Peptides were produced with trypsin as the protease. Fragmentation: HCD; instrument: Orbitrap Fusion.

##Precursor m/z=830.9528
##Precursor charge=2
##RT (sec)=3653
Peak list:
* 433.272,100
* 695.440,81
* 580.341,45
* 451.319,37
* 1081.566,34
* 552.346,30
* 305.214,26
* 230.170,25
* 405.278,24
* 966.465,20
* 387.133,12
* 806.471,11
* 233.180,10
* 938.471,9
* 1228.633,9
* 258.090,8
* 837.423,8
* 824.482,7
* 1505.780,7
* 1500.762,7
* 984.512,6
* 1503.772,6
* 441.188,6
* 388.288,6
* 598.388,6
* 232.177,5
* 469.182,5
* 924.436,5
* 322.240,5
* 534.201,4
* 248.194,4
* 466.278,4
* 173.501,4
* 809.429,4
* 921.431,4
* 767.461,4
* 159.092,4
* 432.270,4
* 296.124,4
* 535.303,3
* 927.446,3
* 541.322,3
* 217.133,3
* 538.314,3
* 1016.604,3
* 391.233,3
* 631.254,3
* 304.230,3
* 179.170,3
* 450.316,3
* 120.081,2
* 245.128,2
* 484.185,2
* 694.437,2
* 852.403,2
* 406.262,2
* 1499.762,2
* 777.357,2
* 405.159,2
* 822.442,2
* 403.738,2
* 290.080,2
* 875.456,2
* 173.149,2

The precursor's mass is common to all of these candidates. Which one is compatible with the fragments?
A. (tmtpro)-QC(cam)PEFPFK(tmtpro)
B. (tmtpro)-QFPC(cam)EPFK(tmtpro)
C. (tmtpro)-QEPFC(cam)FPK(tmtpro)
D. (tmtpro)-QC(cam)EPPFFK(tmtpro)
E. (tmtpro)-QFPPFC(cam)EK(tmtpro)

(B)
The number of matched b and y ions is 6 for A, 11 for B, 5 for C, 4 for D and 6 for E.

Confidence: 0.99
Fragment annotation: 433.272: b1, 695.440: y3, 580.341: b2, 451.319: y1, 1081.566: y6, 552.346: a2, 305.214: intact tag, 405.278: a1, 966.465: b5, 387.133: int PC(cam)E, 806.471: y4-18, 938.471: a5, 1228.633: y7, 258.090: int PC(cam), 837.423: b4, 824.482: y4, 984.512: y5, 598.388: y2, 534.201: int FPC(cam)E, 809.429: a4, 217.133: int FP-28, 631.254: int PC(cam)EPF, 120.081: imm(F), 245.128: int FP, 484.185: int PC(cam)EP, 405.159: int FPC(cam), 822.442: precursor-17^2, 403.738: y4-18^2, 290.080: int C(cam)E